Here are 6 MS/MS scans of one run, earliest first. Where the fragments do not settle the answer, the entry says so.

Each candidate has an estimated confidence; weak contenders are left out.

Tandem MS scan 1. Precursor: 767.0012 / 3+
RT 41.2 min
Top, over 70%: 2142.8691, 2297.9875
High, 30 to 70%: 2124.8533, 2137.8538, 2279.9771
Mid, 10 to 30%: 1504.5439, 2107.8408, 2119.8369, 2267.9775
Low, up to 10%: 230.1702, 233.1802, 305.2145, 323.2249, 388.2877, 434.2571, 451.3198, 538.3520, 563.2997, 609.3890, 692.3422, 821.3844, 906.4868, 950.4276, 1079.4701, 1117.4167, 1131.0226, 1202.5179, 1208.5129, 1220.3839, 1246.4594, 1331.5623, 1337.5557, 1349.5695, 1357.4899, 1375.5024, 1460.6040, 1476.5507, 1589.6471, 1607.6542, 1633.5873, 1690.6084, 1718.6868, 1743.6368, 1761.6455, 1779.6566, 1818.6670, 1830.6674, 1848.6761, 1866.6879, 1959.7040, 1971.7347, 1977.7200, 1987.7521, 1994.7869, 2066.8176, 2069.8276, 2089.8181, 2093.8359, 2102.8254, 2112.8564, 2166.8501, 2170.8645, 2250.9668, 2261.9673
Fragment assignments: y1 +K(+304.21) at 451.32, y2 +S at 538.35, y3 +A at 609.39, y9 at 1349.57, y11 +EE at 1607.65, b1 +(+304.21)-E at 434.26, b2 +E at 563.30, b3 +E at 692.34, b4 +E at 821.38, b5 +E at 950.43, b6 +E at 1079.47, b7 +E at 1208.51, b8 +E at 1337.56, b9 +E(+37.95) at 1504.54, b10 +E at 1633.59, b11 +G at 1690.61, b12 +A at 1761.65, b13 +S at 1848.68, y8-H2O at 1202.52, y9-H2O at 1331.56, y10-H2O at 1460.60, y11-H2O at 1589.65, y12-H2O at 1718.69, b12-H2O at 1743.64, b13-H2O at 1830.67, a9 at 1476.55, whole tag at 305.21
Proposed sequence: (+304.21)-EEEEEEEEEEGASK(+304.21) + a calcium ion in place of two protons (+37.947 Da) (site open) - 90%

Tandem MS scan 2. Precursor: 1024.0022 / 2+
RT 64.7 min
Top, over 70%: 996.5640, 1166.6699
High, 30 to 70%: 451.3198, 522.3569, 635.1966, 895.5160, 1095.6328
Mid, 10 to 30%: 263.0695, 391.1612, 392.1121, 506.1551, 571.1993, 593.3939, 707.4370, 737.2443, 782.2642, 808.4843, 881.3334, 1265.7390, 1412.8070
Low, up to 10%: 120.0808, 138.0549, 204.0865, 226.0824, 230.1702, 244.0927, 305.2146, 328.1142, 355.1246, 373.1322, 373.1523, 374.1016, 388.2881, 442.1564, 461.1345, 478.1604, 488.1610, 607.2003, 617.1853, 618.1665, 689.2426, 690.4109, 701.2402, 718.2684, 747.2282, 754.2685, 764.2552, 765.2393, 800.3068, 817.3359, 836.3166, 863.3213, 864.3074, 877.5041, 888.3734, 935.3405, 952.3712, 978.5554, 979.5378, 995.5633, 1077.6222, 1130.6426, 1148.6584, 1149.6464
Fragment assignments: y1 +K(+304.21) at 451.32, y2 +A at 522.36, y3 +A at 593.39, y4 +N at 707.44, y5 +T at 808.48, y6 +S at 895.52, y7 +T at 996.56, y8 +V at 1095.63, y9 +A at 1166.67, y10 +V at 1265.74, y11 +F at 1412.81, b2 +M(+15.99)D at 263.07, b3 +E at 392.11, b4 +N at 506.16, b5 +E at 635.20, b6 +F at 782.26, b7 +V at 881.33, b8 +A at 952.37, y4-NH3 at 690.41, y6-H2O at 877.50, y7-H2O at 978.56, y7-NH3 at 979.54, y8-H2O at 1077.62, y9-H2O at 1148.66, y9-NH3 at 1149.65, b3-CH4SO at 328.11, b3-H2O at 374.10, b4-CH4SO at 442.16, b5-CH4SO at 571.20, b5-H2O at 617.19, b5-NH3 at 618.17, b6-CH4SO at 718.27, b6-H2O at 764.26, b6-NH3 at 765.24, b7-CH4SO at 817.34, b7-H2O at 863.32, b7-NH3 at 864.31, b8-CH4SO at 888.37, b8-NH3 at 935.34, a4 at 478.16, a5 at 607.20, a6 at 754.27, int. EN-H2O at 226.08, int. EN at 244.09, int. ENE-H2O at 355.12, int. ENE at 373.13, int. NEF-H2O at 373.15, int. NEF at 391.16, int. DENE at 488.16, imm(F) at 120.08, whole tag at 305.21
Proposed sequence: M(+15.99)DENEFVAVTSTNAAK(+304.21) - 99%

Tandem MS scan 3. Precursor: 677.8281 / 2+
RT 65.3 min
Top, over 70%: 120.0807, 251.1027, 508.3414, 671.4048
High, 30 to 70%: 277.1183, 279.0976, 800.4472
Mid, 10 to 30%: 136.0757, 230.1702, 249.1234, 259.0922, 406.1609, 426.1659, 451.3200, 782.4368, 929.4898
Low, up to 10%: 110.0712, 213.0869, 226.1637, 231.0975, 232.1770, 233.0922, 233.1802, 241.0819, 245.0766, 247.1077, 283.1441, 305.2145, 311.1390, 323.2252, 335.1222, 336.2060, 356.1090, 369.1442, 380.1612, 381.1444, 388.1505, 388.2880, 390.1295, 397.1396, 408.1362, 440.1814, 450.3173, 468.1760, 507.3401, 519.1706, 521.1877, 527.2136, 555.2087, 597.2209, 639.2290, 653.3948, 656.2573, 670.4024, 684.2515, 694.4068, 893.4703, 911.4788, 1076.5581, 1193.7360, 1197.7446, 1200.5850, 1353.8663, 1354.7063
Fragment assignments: y1 +K(+304.21) at 451.32, y2 +G at 508.34, y3 +Y at 671.40, y4 +E at 800.45, y5 +E at 929.49, y6 +F at 1076.56, b2 +DY at 279.10, b3 +F at 426.17, b4 +E at 555.21, b5 +E at 684.25, y3-H2O at 653.39, y4-H2O at 782.44, y5-H2O at 911.48, a2 at 251.10, a4 at 527.21, a5 at 656.26, int. EE-CO at 231.10, int. EE-H2O at 241.08, int. FE-CO at 249.12, int. EE at 259.09, int. FE at 277.12, int. YF-CO at 283.14, int. YF at 311.14, int. FEE-H2O at 388.15, int. FEE at 406.16, int. YFE at 440.18, imm(F) at 120.08, imm(Y) at 136.08, whole tag at 305.21
Proposed sequence: DYFEEYGK(+304.21) - 99%

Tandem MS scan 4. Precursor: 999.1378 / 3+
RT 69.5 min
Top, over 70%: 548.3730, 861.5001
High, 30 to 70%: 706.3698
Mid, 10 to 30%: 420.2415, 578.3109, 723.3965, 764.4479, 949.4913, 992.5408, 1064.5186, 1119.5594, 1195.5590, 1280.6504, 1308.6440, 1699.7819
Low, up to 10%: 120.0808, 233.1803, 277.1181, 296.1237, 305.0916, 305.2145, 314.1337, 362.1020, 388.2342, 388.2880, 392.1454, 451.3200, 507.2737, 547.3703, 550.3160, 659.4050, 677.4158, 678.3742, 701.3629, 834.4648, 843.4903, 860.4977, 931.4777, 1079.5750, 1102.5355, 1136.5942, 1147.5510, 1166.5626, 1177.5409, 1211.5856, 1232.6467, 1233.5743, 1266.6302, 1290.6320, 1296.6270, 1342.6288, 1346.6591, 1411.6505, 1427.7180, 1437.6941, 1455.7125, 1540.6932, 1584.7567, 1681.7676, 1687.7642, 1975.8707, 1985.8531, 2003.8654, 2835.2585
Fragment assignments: y1 +K(+304.21) at 451.32, y2 +P at 548.37, y3 +E at 677.42, y4 +S at 764.45, y5 +P at 861.50, y6 +M at 992.54, y7 +S at 1079.58, y8 +G at 1136.59, y9 +C(+57.02) at 1296.63, y10 +D at 1411.65, y11 +E at 1540.69, y12 +F at 1687.76, b5 at 834.46, b6 +D at 949.49, b7 +D at 1064.52, b8 +M at 1195.56, b9 +I at 1308.64, b10 +F at 1455.71, b11 +E at 1584.76, b12 +D at 1699.78, b15 +C(+57.02)GS at 2003.87, y3-H2O at 659.41, y5-H2O at 843.49, y8-NH3 at 1119.56, b6-H2O at 931.48, b8-H2O at 1177.54, b9-H2O at 1290.63, b10-H2O at 1437.69, b12-H2O at 1681.77, b15-H2O at 1985.85, a9 at 1280.65, a10 at 1427.72, a15 at 1975.87, int. FE at 277.12, int. PSE-H2O at 296.12, int. C(+57.02)GS at 305.09, int. PSE at 314.13, int. DDM at 362.10, int. FED at 392.15, imm(F) at 120.08, whole tag at 305.21
Proposed sequence: DSAQK(+304.21)DDMIFEDC(+57.02)GSMPSEPK(+304.21) - 99%

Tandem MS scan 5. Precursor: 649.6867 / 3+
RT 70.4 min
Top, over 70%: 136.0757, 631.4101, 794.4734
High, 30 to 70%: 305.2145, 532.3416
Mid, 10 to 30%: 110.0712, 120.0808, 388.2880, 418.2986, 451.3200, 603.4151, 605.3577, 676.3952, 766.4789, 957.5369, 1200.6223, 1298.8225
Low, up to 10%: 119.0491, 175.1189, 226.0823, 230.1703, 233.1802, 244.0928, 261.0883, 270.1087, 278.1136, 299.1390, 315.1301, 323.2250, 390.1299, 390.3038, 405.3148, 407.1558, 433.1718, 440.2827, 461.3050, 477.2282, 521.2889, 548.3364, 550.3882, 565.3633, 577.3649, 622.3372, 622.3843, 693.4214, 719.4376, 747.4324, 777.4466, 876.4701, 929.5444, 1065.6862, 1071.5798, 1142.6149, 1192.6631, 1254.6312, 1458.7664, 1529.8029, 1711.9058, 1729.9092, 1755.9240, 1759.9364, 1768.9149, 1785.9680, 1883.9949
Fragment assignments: no ion series assigned
Proposed sequence: not identified

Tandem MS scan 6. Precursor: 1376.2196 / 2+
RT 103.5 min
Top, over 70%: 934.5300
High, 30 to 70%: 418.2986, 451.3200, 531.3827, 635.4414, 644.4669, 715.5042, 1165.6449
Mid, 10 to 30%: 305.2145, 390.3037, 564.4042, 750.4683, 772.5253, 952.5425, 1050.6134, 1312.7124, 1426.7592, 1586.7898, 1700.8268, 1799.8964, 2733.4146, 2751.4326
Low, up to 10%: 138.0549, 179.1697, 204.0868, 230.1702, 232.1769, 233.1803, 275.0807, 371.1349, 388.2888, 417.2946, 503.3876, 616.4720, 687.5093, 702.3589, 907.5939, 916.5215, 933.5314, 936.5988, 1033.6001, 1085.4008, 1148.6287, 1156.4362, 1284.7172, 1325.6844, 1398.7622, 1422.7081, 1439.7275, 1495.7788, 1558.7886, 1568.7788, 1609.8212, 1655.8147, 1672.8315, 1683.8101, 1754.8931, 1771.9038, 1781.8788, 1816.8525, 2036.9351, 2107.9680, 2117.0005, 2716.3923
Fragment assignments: y1 +K(+304.21) at 451.32, y2 +L at 564.40, y3 +A at 635.44, y4 +D at 750.47, y5 +W(+15.99) at 952.54, y8 +C(+57.02)NV at 1325.68, y9 +N at 1439.73, y12 +DDF at 1816.85, y14 +GY at 2036.94, y15 +A at 2107.97, b1 +(+304.21)-L at 418.30, b2 +L at 531.38, b3 +L at 644.47, b4 +A at 715.50, b5 +G at 772.53, b7 +YD at 1050.61, b8 +D at 1165.64, b9 +F at 1312.71, b10 +N at 1426.76, b11 +C(+57.02) at 1586.79, b12 +N at 1700.83, b13 +V at 1799.90, b15 +W(+15.99)D at 2117.00, y5-H2O at 934.53, y6-H2O at 1033.60, y7-NH3 at 1148.63, y9-NH3 at 1422.71, b11-H2O at 1568.78, b12-NH3 at 1683.81, b13-H2O at 1781.88, a1 at 390.30, a2 at 503.39, a3 at 616.47, a4 at 687.51, a9 at 1284.72, a10 at 1398.76, a11 at 1558.79, a12 at 1672.83, a13 at 1771.90, parent at 2751.43, int. NC(+57.02) at 275.08, whole tag at 305.21
Proposed sequence: (+304.21)-LLLAGYDDFNC(+57.02)NVW(+15.99)DALK(+304.21) - 90%

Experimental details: The sample comes from Rattus norvegicus. Sample details: material: hippocampus; time: young adult (8 weeks old at start); tmt mix: ethanol gavage and water gavage rats; fraction: 9. Protein cleavage by trypsin. Acquisition instrument: Q Exactive HF.